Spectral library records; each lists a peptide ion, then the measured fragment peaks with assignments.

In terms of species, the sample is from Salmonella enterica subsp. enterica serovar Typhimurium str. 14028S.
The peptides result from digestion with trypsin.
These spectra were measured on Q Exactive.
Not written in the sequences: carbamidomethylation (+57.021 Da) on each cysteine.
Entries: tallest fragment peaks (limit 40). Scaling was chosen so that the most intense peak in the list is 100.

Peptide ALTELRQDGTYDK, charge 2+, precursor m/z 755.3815
129.1024	2	y1-H2O
130.0866	2	y1-NH3
136.0758	2	immonium Y
147.1133	4	y1
157.1337	3	a2
185.1289	2	b2
262.1399	5	y2
425.2029	3	y3
583.2723	6	y5
737.8680	2	?
812.4639	1	b7
927.4899	9	b8
984.5026	2	b9
1041.5277	1	?
1078.4958	1	?
1085.5504	4	b10
1095.5479	3	y9
1179.5121	2	?
1220.6149	2	?
1224.5803	1	y10
1248.6239	4	b11
1325.6246	9	y11
1346.6202	1	b12-NH3
1363.6521	12	b12
1452.6417	1	?
1491.7501	10	?
1509.7532	100	precursor
1552.4038	1	?
Match probability: 0.99